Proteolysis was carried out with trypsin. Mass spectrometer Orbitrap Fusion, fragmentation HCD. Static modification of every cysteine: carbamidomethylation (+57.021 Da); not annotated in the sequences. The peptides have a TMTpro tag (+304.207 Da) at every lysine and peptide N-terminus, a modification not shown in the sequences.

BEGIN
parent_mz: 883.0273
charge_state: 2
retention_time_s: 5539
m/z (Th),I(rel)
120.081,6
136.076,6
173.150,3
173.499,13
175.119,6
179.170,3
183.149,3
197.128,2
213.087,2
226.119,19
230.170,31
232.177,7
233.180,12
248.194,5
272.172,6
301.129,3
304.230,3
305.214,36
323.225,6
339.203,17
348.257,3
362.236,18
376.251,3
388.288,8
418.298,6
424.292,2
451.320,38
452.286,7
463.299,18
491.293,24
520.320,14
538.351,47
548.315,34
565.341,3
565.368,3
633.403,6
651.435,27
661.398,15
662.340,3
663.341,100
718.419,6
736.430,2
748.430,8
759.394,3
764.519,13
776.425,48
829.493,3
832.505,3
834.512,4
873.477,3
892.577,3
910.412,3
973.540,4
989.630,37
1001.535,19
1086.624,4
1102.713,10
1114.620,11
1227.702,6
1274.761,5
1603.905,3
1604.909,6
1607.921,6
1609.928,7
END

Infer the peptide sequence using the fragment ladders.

Precursor m/z 883.0273, charge 2+, neutral mass 1764.040 Da.

y ions in order from the C-terminus, measured from water plus a proton (19.018):
y1 451.320: +432.302 = K(+304.21)
y2 538.351: +87.031 = S
y3 651.435: +113.084 = L/I
y4 764.519: +113.084 = L/I
y5 892.577: +128.058 = Q
y6 989.630: +97.053 = P
y7 1102.713: +113.083 = L/I
y9 1274.761: +172.048 = a gap that may be D + G (this step gives no order)
Step from the last y ion to MH+: 490.29 = W with the terminal +304.21

b ions read from the N-terminal end; the starting point is a proton (1.007):
b1 491.293: +490.286 = W with the terminal +304.21
b2 548.315: +57.022 = G
b3 663.341: +115.026 = D
b4 776.425: +113.084 = L/I
b5 873.477: +97.052 = P
b6 1001.535: +128.058 = Q
b7 1114.620: +113.085 = L/I
b8 1227.702: +113.082 = L/I
From the final b ion to the full peptide (MH+, water subtracted): 519.33 = a gap that may be K(+304.21) + S (this step gives no order)

With a calculated mass of 1764.043 Da, WGDLPQIISK is the matched peptide. These steps cannot tell L from I.

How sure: 99%
Ion assignments:
- int PQ, 226.119
- intact tag, 305.214
- int LPQ, 339.203
- y1, 451.320
- int LPQI, 452.286
- a1, 463.299
- b1, 491.293
- a2, 520.320
- y2, 538.351
- b2, 548.315
- y3, 651.435
- b3, 663.341
- a4, 748.430
- y4, 764.519
- b4, 776.425
- b5, 873.477
- y5, 892.577
- a6, 973.540
- y6, 989.630
- b6, 1001.535
- a7, 1086.624
- y7, 1102.713
- b7, 1114.620
- b8, 1227.702
- y9, 1274.761